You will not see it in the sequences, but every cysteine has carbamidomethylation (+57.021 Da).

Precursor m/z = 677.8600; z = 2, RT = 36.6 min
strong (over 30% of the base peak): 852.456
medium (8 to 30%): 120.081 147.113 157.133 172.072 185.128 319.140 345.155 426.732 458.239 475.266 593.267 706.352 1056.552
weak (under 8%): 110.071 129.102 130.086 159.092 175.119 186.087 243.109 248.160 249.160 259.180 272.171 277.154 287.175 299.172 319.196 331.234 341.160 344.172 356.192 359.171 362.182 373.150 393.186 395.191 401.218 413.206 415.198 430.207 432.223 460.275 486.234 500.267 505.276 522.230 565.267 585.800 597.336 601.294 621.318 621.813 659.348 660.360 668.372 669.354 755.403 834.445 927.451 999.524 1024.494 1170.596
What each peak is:
147.11: y1 +K
331.23: y3 +AL
460.28: y4 +E
597.34: y5 +H
668.37: y6 +A
755.40: y7 +S
852.46: y8 +P
426.73: y8(2+)
999.52: y9 +F
500.27: y9(2+)
1056.55: y10 +G
1170.60: y11 +N
585.80: y11(2+)
621.32: y12(2+) +A
185.13: b2 +LA
299.17: b3 +N
356.19: b4 +G
1024.49: b10
129.10: y1-H2O
130.09: y1-NH3
834.45: y8-H2O
486.23: b5-NH3
157.13: a2
172.07: int NG
186.09: int AN
243.11: int ANG
319.14: int NGF
393.19: int PSAH
522.23: int PSAHE
593.27: int PSAHEA
110.07: immonium H
120.08: immonium F
Candidate: LANGFPSAHEALK 99%
Modified residues: none
Calculated mass: 1353.7041 Da
Mass error: +1.0 ppm
Intensity explained: 64%
Backbone bonds with an ion: 11 of 12
Protein: Proline and serine-rich protein 2 (PROSER2, Q86WR7)
Protein positions: 341-353
Taxon: Homo sapiens

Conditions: The sample under study is from Homo sapiens. Peptide fragmentation: HCD.